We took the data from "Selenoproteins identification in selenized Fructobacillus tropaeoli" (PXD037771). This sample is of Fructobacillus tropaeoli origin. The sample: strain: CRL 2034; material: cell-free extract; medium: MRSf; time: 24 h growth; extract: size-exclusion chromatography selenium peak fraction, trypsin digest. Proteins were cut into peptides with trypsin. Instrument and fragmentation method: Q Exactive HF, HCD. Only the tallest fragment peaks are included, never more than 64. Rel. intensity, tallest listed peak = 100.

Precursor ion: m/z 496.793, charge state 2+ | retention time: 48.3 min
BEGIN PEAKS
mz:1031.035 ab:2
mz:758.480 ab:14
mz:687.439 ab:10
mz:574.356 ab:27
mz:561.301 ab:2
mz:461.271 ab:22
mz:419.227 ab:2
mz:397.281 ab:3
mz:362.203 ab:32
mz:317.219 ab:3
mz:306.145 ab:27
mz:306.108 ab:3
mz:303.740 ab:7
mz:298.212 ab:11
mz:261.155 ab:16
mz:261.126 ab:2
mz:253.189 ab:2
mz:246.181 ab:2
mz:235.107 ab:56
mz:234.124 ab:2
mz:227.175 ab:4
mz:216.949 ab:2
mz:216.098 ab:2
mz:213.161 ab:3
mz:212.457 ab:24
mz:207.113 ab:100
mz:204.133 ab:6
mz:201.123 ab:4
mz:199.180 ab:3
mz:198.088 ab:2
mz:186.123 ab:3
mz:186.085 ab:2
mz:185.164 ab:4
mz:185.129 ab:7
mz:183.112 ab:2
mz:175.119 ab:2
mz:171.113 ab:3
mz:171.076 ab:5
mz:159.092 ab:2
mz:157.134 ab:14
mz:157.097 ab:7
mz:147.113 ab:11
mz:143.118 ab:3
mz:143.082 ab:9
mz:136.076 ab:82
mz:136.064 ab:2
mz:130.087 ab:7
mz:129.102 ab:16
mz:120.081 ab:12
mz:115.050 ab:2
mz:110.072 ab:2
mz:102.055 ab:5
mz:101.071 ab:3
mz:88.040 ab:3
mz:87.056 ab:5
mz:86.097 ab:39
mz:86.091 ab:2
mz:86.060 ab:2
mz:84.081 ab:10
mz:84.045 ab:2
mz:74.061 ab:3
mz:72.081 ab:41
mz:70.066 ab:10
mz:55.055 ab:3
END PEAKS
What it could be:
  AYAIIVTGGK	0.99
Modified residues: none | Matched intensity: 82% | Source protein: Large ribosomal subunit protein bL21 (rplU, A0ABN9YST9) | Position in protein: 2-11 | Species: Fructobacillus tropaeoli | Precursor neutral mass: 991.571 Da
Ions assigned:
BEGIN PEAKS
mz:1031.035 ab:2 [?]
mz:758.480 ab:14 [y8]
mz:687.439 ab:10 [y7]
mz:574.356 ab:27 [y6]
mz:561.301 ab:2 [?]
mz:461.271 ab:22 [y5]
mz:419.227 ab:2 [b4]
mz:397.281 ab:3 [internal-AIIV]
mz:362.203 ab:32 [y4]
mz:317.219 ab:3 [?]
mz:306.145 ab:27 [b3]
mz:306.108 ab:3 [?]
mz:303.740 ab:7 [?]
mz:298.212 ab:11 [internal-AII]
mz:261.155 ab:16 [y3]
mz:261.126 ab:2 [?]
mz:253.189 ab:2 [?]
mz:246.181 ab:2 [?]
mz:235.107 ab:56 [b2]
mz:234.124 ab:2 [?]
mz:227.175 ab:4 [internal-II]
mz:216.949 ab:2 [?]
mz:216.098 ab:2 [internal-TGG]
mz:213.161 ab:3 [internal-IV]
mz:212.457 ab:24 [?]
mz:207.113 ab:100 [a2]
mz:204.133 ab:6 [y2]
mz:201.123 ab:4 [internal-VT]
mz:199.180 ab:3 [internal-II-CO]
mz:198.088 ab:2 [internal-TGG-H2O]
mz:186.123 ab:3 [y2-H2O]
mz:186.085 ab:2 [?]
mz:185.164 ab:4 [internal-IV-CO]
mz:185.129 ab:7 [internal-AI]
mz:183.112 ab:2 [internal-VT-H2O]
mz:175.119 ab:2 [?]
mz:171.113 ab:3 [?]
mz:171.076 ab:5 [?]
mz:159.092 ab:2 [?]
mz:157.134 ab:14 [internal-AI-CO]
mz:157.097 ab:7 [?]
mz:147.113 ab:11 [y1]
mz:143.118 ab:3 [?]
mz:143.082 ab:9 [?]
mz:136.076 ab:82 [imm. Y]
mz:136.064 ab:2 [?]
mz:130.087 ab:7 [y1-NH3]
mz:129.102 ab:16 [y1-H2O]
mz:120.081 ab:12 [?]
mz:115.050 ab:2 [internal-GG]
mz:110.072 ab:2 [?]
mz:102.055 ab:5 [?]
mz:101.071 ab:3 [?]
mz:88.040 ab:3 [?]
mz:87.056 ab:5 [internal-GG-CO]
mz:86.097 ab:39 [imm. L/I]
mz:86.091 ab:2 [?]
mz:86.060 ab:2 [?]
mz:84.081 ab:10 [imm. K-NH3]
mz:84.045 ab:2 [?]
mz:74.061 ab:3 [imm. T]
mz:72.081 ab:41 [imm. V]
mz:70.066 ab:10 [?]
mz:55.055 ab:3 [?]
END PEAKS